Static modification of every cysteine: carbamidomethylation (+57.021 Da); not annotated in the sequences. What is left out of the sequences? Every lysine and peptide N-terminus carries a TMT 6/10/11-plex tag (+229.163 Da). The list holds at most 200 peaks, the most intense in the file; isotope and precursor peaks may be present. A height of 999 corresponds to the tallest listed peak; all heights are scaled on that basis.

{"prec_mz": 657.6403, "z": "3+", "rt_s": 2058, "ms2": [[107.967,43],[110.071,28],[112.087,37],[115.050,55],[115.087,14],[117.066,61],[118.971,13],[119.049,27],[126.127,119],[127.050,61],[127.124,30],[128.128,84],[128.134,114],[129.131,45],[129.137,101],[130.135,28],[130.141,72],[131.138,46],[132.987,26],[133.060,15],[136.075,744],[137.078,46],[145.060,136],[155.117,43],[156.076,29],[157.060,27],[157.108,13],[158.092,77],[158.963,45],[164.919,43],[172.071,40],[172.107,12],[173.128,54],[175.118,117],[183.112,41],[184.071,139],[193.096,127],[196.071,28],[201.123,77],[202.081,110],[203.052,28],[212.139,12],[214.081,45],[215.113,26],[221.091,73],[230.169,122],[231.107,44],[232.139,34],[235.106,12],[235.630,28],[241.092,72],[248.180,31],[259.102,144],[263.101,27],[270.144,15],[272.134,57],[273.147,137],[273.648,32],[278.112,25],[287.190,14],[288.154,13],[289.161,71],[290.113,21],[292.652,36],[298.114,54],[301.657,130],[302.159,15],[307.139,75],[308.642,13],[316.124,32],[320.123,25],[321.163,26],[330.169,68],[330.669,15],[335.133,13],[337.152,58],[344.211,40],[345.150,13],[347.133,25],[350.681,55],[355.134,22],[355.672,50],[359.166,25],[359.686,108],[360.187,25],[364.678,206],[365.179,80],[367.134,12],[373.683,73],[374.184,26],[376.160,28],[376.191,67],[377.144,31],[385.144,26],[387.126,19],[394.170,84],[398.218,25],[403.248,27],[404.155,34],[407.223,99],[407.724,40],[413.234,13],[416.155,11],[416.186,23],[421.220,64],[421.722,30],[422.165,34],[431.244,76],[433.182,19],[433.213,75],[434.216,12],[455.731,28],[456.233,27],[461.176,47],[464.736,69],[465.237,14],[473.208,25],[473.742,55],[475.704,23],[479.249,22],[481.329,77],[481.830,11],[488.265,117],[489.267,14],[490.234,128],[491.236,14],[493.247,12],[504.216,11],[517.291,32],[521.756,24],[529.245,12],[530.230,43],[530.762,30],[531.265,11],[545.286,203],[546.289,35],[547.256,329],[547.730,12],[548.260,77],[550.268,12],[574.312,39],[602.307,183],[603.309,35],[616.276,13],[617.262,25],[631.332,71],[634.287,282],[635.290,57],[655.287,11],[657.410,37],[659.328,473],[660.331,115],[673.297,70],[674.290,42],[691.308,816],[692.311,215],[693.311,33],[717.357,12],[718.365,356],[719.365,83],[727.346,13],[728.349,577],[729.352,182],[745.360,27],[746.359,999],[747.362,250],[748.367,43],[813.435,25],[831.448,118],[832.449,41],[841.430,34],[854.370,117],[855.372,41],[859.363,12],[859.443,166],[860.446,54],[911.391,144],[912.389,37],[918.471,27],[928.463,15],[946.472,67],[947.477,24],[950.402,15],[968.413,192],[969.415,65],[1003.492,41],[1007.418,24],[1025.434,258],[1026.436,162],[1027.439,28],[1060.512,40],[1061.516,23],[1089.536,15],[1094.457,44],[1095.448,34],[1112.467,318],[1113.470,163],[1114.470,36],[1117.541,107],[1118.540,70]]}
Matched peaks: 175.118 y1 +R; 232.139 y2 +G; 289.161 y3 +G; 376.191 y4 +S; 433.213 y5 +G; 490.234 y6 +G; 547.256 y7 +G; 634.287 y8 +S; 691.308 y9 +G; 854.370 y10 +Y; 911.391 y11 +G; 968.413 y12 +G; 1025.434 y13 +G; 1112.467 y14 +S; 287.190 b1 +G; 344.211 b2 +G; 431.244 b3 +S; 488.265 b4 +G; 545.286 b5 +G; 602.307 b6 +G; 659.328 b7 +G; 746.359 b8 +S; 859.443 b9 +I; 946.472 b10 +S; 1003.492 b11 +G; 1060.512 b12 +G; 1117.541 b13 +G; 157.108 y1-H2O; 158.092 y1-NH3; 215.113 y2-NH3; 272.134 y3-NH3; 359.166 y4-NH3; 416.186 y5-NH3; 473.208 y6-NH3; 529.245 y7-H2O; 530.230 y7-NH3; 616.276 y8-H2O; 617.262 y8-NH3; 308.642 y8-H2O++; 673.297 y9-H2O; 337.152 y9-H2O++; 950.402 y12-H2O; 475.704 y12-H2O++; 1007.418 y13-H2O; 504.216 y13-H2O++; 1094.457 y14-H2O; 547.730 y14-H2O++; 413.234 b3-H2O; 728.349 b8-H2O; 841.430 b9-H2O; 928.463 b10-H2O; 403.248 a3; 517.291 a5; 574.312 a6; 631.332 a7; 718.365 a8; 831.448 a9; 1089.536 a13; 115.050 GG internal; 117.066 GS-CO internal; 127.050 GS-H2O internal; 145.060 GS internal; 172.071 GGG internal; 173.128 SI-CO internal; 183.112 SI-H2O internal; 184.071 GSG-H2O internal; 193.096 GY-CO internal; 201.123 SI internal; 202.081 GSG internal; 221.091 GY internal; 259.102 GSGG internal; 270.144 SIS-H2O internal; 278.112 GGY internal; 288.154 SIS internal; 335.133 GGGY internal; 112.087 imm(R-NH3); 136.075 imm(Y); 230.169 intact tag; 126.127 tag reporter; 127.124 tag reporter; 128.128 tag reporter; 128.134 tag reporter; 129.131 tag reporter; 129.137 tag reporter; 130.135 tag reporter; 130.141 tag reporter; 131.138 tag reporter; 137.078 imm(Y) isotope; 434.216 y5 isotope; 489.267 b4 isotope; 491.236 y6 isotope; 546.289 b5 isotope; 548.260 y7 isotope; 603.309 b6 isotope; 635.290 y8 isotope; 660.331 b7 isotope; 692.311 y9 isotope; 693.311 y9 2nd isotope; 719.365 a8 isotope; 729.352 b8-H2O isotope; 747.362 b8 isotope; 748.367 b8 2nd isotope; 832.449 a9 isotope; 855.372 y10 isotope; 860.446 b9 isotope; 912.389 y11 isotope; 947.477 b10 isotope; 969.415 y12 isotope; 1026.436 y13 isotope; 1027.439 y13 2nd isotope; 1061.516 b12 isotope; 1113.470 y14 isotope; 1114.470 y14 2nd isotope; 1118.540 b13 isotope
Proposed peptide: GGSGGGGSISGGGYGSGGGSGGR
Confidence in the match: 99%
Theoretical neutral mass: 1969.9041 Da
Error: -2.5 ppm
Species: Homo sapiens
Residues whose order the peaks leave open: none

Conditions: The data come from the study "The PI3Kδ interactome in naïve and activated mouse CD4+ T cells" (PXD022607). Organism(s): Mus musculus. The sample: material: CD4+ T cell blasts; extract: streptavidin affinity purification; mixed: p110δ-AviTag vs control pull-down, unstimulated vs TCR-stimulated. Proteolytic enzyme: trypsin. These are HCD spectra acquired on Q Exactive Plus.